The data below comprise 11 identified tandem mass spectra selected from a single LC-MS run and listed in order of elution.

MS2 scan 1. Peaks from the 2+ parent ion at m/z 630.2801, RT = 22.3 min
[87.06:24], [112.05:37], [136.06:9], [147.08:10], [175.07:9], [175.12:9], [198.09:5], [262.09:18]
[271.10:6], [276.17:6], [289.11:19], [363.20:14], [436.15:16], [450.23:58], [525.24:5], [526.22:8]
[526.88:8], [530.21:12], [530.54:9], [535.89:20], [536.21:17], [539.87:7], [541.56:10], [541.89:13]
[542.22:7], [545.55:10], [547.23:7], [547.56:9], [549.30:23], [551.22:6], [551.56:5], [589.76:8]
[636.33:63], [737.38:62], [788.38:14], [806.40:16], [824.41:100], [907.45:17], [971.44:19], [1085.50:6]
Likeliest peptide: SSNM(+15.99)STSVSSTR
Probability: 99%
Molecular formula: C46H82N16O23S
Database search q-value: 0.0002
Fragment matches:
87.06: imm. N
147.08: a2
175.07: b2
175.12: y1
262.09: NM(+15.99) internal
271.10: b3-H2O
276.17: y2
289.11: b3
363.20: y3
436.15: b4
450.23: y4
549.30: y5
636.33: y6
737.38: y7
806.40: y8-H2O
824.41: y8
907.45: y9-CH4SO
971.44: y9
1085.50: y10

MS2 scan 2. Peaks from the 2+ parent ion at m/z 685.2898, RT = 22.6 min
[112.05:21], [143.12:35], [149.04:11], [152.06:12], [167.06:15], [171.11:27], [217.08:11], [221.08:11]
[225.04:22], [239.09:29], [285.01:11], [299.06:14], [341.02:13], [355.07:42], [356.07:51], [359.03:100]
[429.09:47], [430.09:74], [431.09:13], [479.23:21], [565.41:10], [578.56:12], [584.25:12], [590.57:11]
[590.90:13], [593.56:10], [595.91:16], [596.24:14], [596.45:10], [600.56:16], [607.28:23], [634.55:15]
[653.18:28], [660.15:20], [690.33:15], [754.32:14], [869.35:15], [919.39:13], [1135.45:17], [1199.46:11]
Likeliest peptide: AVTDNDM(+15.99)GAGM(+15.99)QK
Probability: 90%
Molecular formula: C52H88N16O23S2
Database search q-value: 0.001
Fragment matches:
143.12: a2
171.11: b2
479.23: y4
607.28: y6
754.32: y7
869.35: y8
919.39: y9-CH4SO
1199.46: y11

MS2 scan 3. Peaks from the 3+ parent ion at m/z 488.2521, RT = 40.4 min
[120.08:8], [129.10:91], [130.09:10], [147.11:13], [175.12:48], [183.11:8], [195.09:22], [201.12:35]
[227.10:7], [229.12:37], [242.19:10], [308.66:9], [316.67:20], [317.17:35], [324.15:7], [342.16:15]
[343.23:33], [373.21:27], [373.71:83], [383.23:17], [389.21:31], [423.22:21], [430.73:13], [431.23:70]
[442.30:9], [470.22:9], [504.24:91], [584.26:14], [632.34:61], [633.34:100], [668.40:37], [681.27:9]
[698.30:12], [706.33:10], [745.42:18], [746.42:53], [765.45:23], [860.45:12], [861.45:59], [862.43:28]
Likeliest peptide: GHFQNNPPEVPVK
Probability: 99%
Molecular formula: C66H99N19O19
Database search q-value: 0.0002
Fragment matches:
120.08: imm. F
129.10: y1-H2O
130.09: y1-NH3
147.11: y1
195.09: b2
342.16: b3
343.23: y3
383.23: y7²⁺
423.22: PPEV internal
442.30: y4
470.22: b4
584.26: b5
668.40: y6
681.27: b6-NH3
698.30: b6
765.45: y7
Further peaks fit a co-eluting peptide: IDIKDVDR (2+), giving y1 175.12, b2 229.12, y3 389.21, y4 504.24, y5 632.34, y6 745.42, y7 860.45

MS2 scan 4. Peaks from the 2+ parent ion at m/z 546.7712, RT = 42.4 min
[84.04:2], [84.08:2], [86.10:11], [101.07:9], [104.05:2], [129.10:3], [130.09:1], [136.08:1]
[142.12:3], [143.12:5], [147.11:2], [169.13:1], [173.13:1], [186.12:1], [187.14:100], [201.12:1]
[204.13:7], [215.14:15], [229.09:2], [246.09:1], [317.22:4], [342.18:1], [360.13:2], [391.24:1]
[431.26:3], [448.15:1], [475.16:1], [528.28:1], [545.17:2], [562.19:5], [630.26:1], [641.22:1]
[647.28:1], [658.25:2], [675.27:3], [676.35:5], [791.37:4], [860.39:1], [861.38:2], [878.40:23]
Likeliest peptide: TLSDMNNIGK
Probability: 99%
Molecular formula: C44H77N13O17S
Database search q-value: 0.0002
Fragment matches:
84.08: imm. K-NH3
86.10: imm. L/I
104.05: imm. M
129.10: y1-H2O
130.09: y1-NH3
147.11: y1
173.13: LS-CO internal
186.12: y2-H2O
187.14: a2
201.12: LS internal
204.13: y2
215.14: b2
229.09: NN internal
246.09: MN internal
317.22: y3
342.18: NNI internal
360.13: MNN internal
431.26: y4
448.15: SDMN internal
475.16: DMNN internal
528.28: y5-NH3
676.35: y6
791.37: y7
860.39: y8-H2O
861.38: y8-NH3
878.40: y8

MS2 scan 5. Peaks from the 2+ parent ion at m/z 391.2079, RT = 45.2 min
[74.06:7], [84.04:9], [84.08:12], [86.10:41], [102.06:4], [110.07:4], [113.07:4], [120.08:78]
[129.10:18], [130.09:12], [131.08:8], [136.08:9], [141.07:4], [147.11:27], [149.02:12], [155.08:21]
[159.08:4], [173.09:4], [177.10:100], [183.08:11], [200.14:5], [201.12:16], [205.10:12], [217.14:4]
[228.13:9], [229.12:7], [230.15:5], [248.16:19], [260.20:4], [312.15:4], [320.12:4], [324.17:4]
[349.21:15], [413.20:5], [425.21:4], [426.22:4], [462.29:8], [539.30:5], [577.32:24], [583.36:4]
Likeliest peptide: GFDLTTK
Probability: 99%
Molecular formula: C35H56N8O12
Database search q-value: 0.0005
Fragment matches:
74.06: imm. T
84.08: imm. K-NH3
86.10: imm. L/I
120.08: imm. F
129.10: y1-H2O
130.09: y1-NH3
147.11: y1
177.10: a2
201.12: DL-CO internal
205.10: b2
229.12: DL internal
230.15: y2-H2O
248.16: y2
320.12: b3
349.21: y3
462.29: y4
577.32: y5

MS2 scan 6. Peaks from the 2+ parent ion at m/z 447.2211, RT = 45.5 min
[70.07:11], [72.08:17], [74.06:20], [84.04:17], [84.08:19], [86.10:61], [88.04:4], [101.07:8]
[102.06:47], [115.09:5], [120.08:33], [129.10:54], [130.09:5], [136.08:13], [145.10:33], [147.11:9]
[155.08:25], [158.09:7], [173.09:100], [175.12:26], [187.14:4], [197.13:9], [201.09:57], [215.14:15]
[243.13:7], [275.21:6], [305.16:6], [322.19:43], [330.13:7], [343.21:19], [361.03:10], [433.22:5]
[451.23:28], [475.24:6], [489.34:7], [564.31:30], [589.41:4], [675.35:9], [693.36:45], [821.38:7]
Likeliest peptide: AEEIEFR
Probability: 99%
Molecular formula: C39H60N10O14
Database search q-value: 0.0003
Fragment matches:
84.04: imm. E-H2O
86.10: imm. L/I
102.06: imm. E
120.08: imm. F
158.09: y1-NH3
173.09: a2
175.12: y1
201.09: b2
215.14: EI-CO internal
243.13: EI internal
305.16: y2-NH3
322.19: y2
330.13: b3
433.22: y3-H2O
451.23: y3
564.31: y4
675.35: y5-H2O
693.36: y5

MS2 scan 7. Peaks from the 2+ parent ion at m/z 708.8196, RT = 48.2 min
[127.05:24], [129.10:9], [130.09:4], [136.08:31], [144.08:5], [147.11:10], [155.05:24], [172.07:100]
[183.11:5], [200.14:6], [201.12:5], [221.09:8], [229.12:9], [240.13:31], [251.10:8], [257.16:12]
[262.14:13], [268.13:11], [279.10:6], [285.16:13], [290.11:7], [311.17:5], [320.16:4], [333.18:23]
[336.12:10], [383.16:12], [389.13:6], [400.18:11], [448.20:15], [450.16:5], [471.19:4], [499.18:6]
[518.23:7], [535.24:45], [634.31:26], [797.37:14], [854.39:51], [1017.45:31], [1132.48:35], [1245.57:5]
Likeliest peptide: GNIDYGYVSDADK
Probability: 99%
Molecular formula: C61H89N15O24
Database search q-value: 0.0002
Fragment matches:
129.10: y1-H2O
130.09: y1-NH3
136.08: imm. Y
144.08: a2
147.11: y1
155.05: b2-NH3
172.07: b2
201.12: ID-CO internal
221.09: YG internal
229.12: ID internal
251.10: DY-CO internal
257.16: a3
262.14: y2
268.13: b3-NH3
279.10: DY internal
285.16: b3
320.16: GYV internal
333.18: y3
336.12: DYG internal
383.16: b4-NH3
389.13: SDAD internal
400.18: b4
448.20: y4
499.18: DYGY internal
535.24: y5
634.31: y6
797.37: y7
854.39: y8
1017.45: y9
1132.48: y10
1245.57: y11

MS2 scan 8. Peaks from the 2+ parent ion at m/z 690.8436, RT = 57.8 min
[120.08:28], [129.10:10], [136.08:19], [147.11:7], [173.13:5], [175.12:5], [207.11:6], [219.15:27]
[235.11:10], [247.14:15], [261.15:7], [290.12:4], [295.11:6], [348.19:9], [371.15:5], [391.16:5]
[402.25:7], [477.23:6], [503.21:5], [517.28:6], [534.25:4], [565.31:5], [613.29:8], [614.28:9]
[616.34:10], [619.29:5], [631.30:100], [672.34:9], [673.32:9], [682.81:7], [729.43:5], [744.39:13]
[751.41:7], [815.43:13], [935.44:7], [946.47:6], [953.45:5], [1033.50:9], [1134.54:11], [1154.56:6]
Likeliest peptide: VFTSMAIPGSENK
Probability: 99%
Molecular formula: C60H97N15O20S
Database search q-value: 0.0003
Fragment matches:
120.08: imm. F
129.10: y1-H2O
147.11: y1
219.15: a2
247.14: b2
261.15: y2
290.12: SMA internal
348.19: b3
371.15: PGSE internal
477.23: y4
534.25: y5
613.29: y6-H2O
614.28: y6-NH3
619.29: b6-H2O
631.30: y6
744.39: y7
815.43: y8
946.47: y9
1033.50: y10
1134.54: y11

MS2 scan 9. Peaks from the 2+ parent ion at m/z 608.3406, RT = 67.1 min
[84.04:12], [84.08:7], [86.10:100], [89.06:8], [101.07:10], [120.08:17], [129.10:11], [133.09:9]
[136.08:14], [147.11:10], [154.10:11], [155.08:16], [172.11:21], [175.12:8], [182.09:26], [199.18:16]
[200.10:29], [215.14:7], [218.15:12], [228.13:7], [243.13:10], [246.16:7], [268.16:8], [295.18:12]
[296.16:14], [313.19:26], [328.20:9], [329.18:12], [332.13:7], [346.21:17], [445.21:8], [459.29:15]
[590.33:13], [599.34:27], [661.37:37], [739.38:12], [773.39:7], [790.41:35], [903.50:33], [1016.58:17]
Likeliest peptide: QAILEAMIQAK
Probability: 99%
Molecular formula: C53H94N14O16S
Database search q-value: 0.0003
Fragment matches:
84.04: imm. E-H2O
84.08: imm. K-NH3
86.10: imm. L/I
101.07: a1
129.10: y1-H2O
147.11: y1
172.11: a2
182.09: b2-H2O
200.10: b2
215.14: LE-CO internal
218.15: y2
243.13: LE internal
295.18: b3-H2O
296.16: b3-NH3
313.19: b3
328.20: y3-H2O
329.18: y3-NH3
332.13: EAM internal
346.21: y3
445.21: LEAM internal
459.29: y4
590.33: y5
599.34: precursor-H2O²⁺
661.37: y6
739.38: b7-H2O
773.39: y7-NH3
790.41: y7
903.50: y8
1016.58: y9

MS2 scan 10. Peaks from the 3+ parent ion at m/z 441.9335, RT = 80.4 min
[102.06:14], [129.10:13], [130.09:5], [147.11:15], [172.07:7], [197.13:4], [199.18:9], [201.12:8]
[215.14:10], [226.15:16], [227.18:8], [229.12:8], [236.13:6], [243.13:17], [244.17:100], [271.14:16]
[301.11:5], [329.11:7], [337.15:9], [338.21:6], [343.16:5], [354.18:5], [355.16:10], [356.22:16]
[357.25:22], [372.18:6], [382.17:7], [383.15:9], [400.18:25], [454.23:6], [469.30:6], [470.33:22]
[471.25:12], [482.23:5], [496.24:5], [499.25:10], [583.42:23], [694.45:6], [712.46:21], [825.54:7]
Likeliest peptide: VENGVLEILLPK
Probability: 99%
Molecular formula: C61H106N14O18
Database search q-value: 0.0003
Fragment matches:
102.06: imm. E
129.10: y1-H2O
130.09: y1-NH3
147.11: y1
172.07: NG internal
199.18: IL-CO internal
201.12: a2
215.14: LE-CO internal
226.15: y2-H2O
227.18: IL internal
229.12: b2
243.13: LE internal
244.17: y2
271.14: NGV internal
301.11: ENG internal
338.21: LEI-H2O internal
343.16: b3
356.22: LEI internal
357.25: y3
372.18: a4
382.17: b4-H2O
383.15: b4-NH3
400.18: b4
469.30: LEIL internal
470.33: y4
471.25: a5
482.23: b5-NH3
499.25: b5
583.42: y5
694.45: y6-H2O
712.46: y6
825.54: y7

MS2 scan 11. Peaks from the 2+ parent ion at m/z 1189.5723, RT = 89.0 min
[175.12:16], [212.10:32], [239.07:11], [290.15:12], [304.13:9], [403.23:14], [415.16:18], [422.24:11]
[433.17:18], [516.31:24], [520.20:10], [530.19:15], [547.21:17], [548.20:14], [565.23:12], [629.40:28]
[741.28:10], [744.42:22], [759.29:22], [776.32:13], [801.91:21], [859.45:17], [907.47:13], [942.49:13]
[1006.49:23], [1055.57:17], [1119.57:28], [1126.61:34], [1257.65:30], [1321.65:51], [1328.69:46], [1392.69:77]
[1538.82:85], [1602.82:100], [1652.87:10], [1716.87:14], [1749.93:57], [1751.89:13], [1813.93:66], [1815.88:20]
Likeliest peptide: EGYTNPNPIAMALM(+15.99)DDILLDR
Probability: 99%
Molecular formula: C102H164N26O35S2
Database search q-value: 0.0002
Fragment matches:
175.12: y1
212.10: NP internal
290.15: y2
403.23: y3
422.24: PNPI internal
433.17: b4-H2O
516.31: y4
547.21: b5-H2O
548.20: b5-NH3
565.23: b5
629.40: y5
744.42: y6
759.29: b7-NH3
776.32: b7
801.91: y14²⁺
859.45: y7
907.47: y16²⁺
942.49: y8-CH4SO
1006.49: y8
1055.57: y9-CH4SO
1119.57: y9
1126.61: y10-CH4SO
1257.65: y11-CH4SO
1321.65: y11
1328.69: y12-CH4SO
1392.69: y12
1538.82: y14-CH4SO
1602.82: y14
1652.87: y15-CH4SO
1716.87: y15
1749.93: y16-CH4SO
1813.93: y16

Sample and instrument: Origin (species): Segatella baroniae B14. Sample conditions: strain: B14; material: cells; medium: M2-B. The sample was digested using trypsin. Instrument: Q Exactive HF; fragmentation: HCD.